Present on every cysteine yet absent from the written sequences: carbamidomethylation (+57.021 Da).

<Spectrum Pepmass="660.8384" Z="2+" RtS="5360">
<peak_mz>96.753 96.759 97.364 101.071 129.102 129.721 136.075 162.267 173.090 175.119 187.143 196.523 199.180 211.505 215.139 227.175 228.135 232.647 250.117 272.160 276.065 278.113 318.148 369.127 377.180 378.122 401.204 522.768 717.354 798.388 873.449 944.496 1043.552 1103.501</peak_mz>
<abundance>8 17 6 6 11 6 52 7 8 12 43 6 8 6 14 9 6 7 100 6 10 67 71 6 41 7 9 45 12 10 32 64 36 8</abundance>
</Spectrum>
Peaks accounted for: 717.354 y6 | 873.449 y8 +GV | 944.496 y9 +A | 1043.552 y10 +V | 278.113 b2 +NY | 377.180 b3 +V | 129.102 y1-H2O | 250.117 a2 | 228.135 internal VAG | 136.075 imm Y
Suggested sequence: NYVAGVVNGHYK
Conf.: fairly confident, 90%
Chemical formula: C60H89N17O17 | Calculated mass: 1319.6622 Da | Intensity explained: 56% | Backbone bonds with an ion: 4 of 11 | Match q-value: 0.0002 | Protein match: Lipoxygenase domain-containing protein (TRIADDRAFT_63720, B3RR87) | Residues: 481-492

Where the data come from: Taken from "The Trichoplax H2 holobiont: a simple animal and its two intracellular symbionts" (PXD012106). The biological source of the sample is Trichoplax sp. H2. Metaproteomics of whole Trichoplax H2 animals hosting two intracellular bacterial symbionts. Pooled samples of 10 or 30 individuals were analysed to characterise symbiont physiology. No experimental contrast between conditions is designed. The protease used was trypsin. Instrument and fragmentation method: Q Exactive, HCD.